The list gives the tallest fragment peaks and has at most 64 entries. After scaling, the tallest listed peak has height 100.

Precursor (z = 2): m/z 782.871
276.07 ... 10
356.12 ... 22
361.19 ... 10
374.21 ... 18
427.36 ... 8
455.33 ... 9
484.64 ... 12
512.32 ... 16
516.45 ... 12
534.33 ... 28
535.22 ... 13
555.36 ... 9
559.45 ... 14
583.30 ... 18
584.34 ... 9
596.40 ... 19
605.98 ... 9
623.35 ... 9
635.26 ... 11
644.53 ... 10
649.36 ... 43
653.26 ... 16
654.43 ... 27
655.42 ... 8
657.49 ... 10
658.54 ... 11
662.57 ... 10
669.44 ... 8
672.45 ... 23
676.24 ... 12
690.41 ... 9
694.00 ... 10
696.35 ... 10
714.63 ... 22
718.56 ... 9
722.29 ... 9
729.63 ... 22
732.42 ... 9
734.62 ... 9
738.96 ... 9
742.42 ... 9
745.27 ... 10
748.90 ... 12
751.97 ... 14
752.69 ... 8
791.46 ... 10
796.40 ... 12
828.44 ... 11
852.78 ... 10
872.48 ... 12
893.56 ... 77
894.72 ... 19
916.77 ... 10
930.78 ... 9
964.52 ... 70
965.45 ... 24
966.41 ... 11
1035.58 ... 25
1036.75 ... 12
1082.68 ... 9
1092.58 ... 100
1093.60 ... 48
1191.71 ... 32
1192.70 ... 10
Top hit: EMLVGAALMDEETR
Est. probability: 99%
Mods: none
Formula: C64H109N17O24S2
Calculated monoisotopic mass: 1563.7273 Da
Share of listed intensity explained: 59%
Bond coverage: 8 of 13
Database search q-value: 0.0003
Neutral mass: 1563.727 Da
Residues the ladder does not order: M2-L3, L8-M9, E11-R14
Fragment annotation: y4+ (534.33), y5+ (649.36), y7+ (893.56), y8+ (964.52), y9+ (1035.58), y10+ (1092.58), y11+ (1191.71), y11++ (596.40), y13++ (718.56), b3+ (374.21), b7+ (672.45), b4-H2O+ (455.33), b5-H2O+ (512.32), b6-H2O+ (583.30), b7-H2O+ (654.43), y4+ M+1 (535.22), b6-H2O+ M+1 (584.34), b7-H2O+ M+1 (655.42), y7+ M+1 (894.72), y8+ M+1 (965.45), y9+ M+1 (1036.75), y10+ M+1 (1093.60), y11+ M+1 (1192.70)

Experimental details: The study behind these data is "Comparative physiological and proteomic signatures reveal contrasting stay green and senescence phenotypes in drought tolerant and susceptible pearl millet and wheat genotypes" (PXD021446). The study covers Triticum aestivum and [Pennisetum] glaucum subsp. monodii. Sample details: extract: total protein, SDS-PAGE pre-fractionated, in-gel tryptic digest. Enzyme: trypsin. Spectra were acquired by CID fragmentation; the instrument was LTQ Orbitrap Elite. Fragment m/z values are accurate only to about 0.5.